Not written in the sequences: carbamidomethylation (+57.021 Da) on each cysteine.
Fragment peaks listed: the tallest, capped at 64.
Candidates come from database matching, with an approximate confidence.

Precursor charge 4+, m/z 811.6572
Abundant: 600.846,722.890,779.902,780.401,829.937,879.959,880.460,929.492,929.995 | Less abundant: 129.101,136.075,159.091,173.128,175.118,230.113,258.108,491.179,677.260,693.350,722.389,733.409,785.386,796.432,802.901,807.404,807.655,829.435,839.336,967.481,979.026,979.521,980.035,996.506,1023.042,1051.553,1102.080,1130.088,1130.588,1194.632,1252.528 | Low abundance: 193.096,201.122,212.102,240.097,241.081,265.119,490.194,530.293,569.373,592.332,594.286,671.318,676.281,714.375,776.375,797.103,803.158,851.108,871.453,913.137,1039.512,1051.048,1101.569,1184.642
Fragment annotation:
y1 +R 175.12
y5 569.37
y10^2+ 600.85
y12^2+ +QD 722.39
y13^2+ +D 779.90
y14^2+ +V 829.44
y15^2+ +T 879.96
y16^2+ +V 929.49
y17^2+ +V 979.03
y19^2+ +GS 1051.05
y20^2+ +T 1101.57
y21^2+ +G 1130.09
y22^3+ +K 796.43
b2 +QE 258.11
y10-NH3^2+ 592.33
y15-NH3^2+ 871.45
b2-H2O 240.10
b2-NH3 241.08
b4-H2O 490.19
b4-NH3 491.18
b5-NH3 677.26
b6-H2O 839.34
a2 230.11
prec-NH3^4+ 807.40
internal VT-CO 173.13
internal VT 201.12
internal PN 212.10
immonium Y 136.08
immonium W 159.09
y12^2+ 13C 722.89
y13^2+ 13C 780.40
prec-NH3^4+ 13C 807.66
y14^2+ 13C 829.94
y15^2+ 13C 880.46
y16^2+ 13C 930.00
y17^2+ 13C 979.52
y19^2+ 13C 1051.55
y21^2+ 13C 1130.59
ID: QESYWYKGTGSVVTVDQDPNTRYPVVVR, 0.99
Mods: none | Elemental formula: C145H219N39O46 | Precursor error: +0.0 ppm | Matched intensity: 84% | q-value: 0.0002 | From protein: Uncharacterized protein (KIW84_061780, A0A9D4W584) | Location: 94-121 | Protein's organism: Pisum sativum | Residues the ladder does not order: Q1-E2, S3-Y6, G10-S11, Q17-D18, P19-Y23, P24-V27

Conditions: The sample is from Lathyrus oleraceus. Experimental condition: material: chloroplast membrane fraction; extract: sucrose gradient membrane fraction, in-gel tryptic digest. The proteins were cleaved with trypsin. Data acquired on Orbitrap Eclipse.